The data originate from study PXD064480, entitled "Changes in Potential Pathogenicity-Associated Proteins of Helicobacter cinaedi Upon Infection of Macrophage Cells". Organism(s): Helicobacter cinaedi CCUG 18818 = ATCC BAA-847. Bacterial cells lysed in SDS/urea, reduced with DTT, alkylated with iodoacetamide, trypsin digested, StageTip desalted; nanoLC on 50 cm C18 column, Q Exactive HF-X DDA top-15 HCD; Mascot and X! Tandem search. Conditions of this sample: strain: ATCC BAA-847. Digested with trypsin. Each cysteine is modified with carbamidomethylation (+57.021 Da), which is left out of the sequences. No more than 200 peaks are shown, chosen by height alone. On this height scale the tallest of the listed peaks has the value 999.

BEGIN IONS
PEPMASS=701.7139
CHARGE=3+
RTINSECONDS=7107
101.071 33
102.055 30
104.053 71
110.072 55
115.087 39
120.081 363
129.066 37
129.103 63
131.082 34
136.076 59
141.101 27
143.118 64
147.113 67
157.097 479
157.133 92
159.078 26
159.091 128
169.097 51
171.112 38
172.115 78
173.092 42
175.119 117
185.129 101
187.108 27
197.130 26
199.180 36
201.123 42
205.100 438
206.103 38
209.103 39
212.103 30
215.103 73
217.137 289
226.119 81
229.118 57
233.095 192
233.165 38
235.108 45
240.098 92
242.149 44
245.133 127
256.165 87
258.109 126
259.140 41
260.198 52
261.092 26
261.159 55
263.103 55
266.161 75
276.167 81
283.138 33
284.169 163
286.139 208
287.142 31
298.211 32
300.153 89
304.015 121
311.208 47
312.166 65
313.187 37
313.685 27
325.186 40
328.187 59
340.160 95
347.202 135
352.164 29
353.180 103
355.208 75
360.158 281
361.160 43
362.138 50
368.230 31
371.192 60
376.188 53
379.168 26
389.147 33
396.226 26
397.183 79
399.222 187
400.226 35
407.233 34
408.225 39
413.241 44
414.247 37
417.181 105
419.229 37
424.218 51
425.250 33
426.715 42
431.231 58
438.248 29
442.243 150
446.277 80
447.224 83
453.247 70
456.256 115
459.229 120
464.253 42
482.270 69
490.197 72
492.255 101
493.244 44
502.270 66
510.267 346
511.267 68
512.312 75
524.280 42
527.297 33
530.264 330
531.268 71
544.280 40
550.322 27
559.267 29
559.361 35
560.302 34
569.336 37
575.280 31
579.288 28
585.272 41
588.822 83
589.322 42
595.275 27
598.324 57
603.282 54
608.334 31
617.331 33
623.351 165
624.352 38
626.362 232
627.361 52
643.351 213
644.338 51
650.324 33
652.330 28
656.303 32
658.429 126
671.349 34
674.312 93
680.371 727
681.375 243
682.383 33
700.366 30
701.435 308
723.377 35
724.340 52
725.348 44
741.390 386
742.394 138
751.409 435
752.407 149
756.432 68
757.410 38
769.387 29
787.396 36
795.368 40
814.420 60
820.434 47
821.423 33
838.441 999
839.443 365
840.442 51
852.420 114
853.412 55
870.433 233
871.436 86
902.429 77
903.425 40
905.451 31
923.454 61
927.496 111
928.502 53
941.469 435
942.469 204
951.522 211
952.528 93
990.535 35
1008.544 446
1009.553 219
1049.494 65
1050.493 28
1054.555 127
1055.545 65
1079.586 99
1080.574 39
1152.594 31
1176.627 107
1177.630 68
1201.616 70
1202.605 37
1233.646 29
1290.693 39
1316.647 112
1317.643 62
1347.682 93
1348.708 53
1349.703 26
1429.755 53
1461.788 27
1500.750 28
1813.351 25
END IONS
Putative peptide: MIDVAIIGGGPAGLSAGLYATR [near certain]
PTMs: none; Elemental formula: C93H155N25O28S; Theoretical neutral mass: 2102.1194 Da; Explained intensity: 49%; Cleavages seen: 20 of 21; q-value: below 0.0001; Protein match: Thioredoxin reductase (trxB_1, A0AAI8MK11); Residues: 1-22; Species: Helicobacter cinaedi; Order taken from the database: M1-I2
Matched peaks:
internal AG-CO 101.07
immonium M 104.05
internal AG 129.07
internal SA-CO 131.08
immonium Y 136.08
internal PA-CO 141.10
internal VA-CO 143.12
internal AI-CO 157.13
internal SA 159.08
internal PA 169.10
internal VA 171.11
internal AT 173.09
y1 175.12
internal AI 185.13
internal DV-CO 187.11
internal LS 201.12
internal GGP 212.10
internal DV 215.10
a2 217.14
internal GPA 226.12
internal ID 229.12
internal YA 235.11
internal AGL 242.15
b2 245.13
y2-NH3 259.14
y2 276.17
internal GGPA 283.14
internal DVA 286.14
internal DVA M+1 287.14
internal AII 298.21
internal IDV 328.19
y3 347.20
b3 360.16
b3 M+1 361.16
internal IDVA 399.22
internal IDVA M+1 400.23
a4 431.23
b4 459.23
y4-H2O 492.26
y4-NH3 493.24
a5 502.27
y4 510.27
y4 M+1 511.27
b5 530.26
b5 M+1 531.27
y12(2+) 588.82
y12(2+) M+1 589.32
y13-H2O(2+) 608.33
y13(2+) 617.33
y5 623.35
y5 M+1 624.35
b6 643.35
y6 680.37
y6 M+1 681.38
y6 M+2 682.38
y7 751.41
y7 M+1 752.41
b7 756.43
y8-H2O 820.43
y8-NH3 821.42
y8 838.44
y8 M+1 839.44
y8 M+2 840.44
b10 927.50
b10 M+1 928.50
y9 951.52
y9 M+1 952.53
y10-H2O 990.54
y10 1008.54
y10 M+1 1009.55
y11 1079.59
b13 1152.59
y12 1176.63
y12 M+1 1177.63
y13 1233.65
y14 1290.69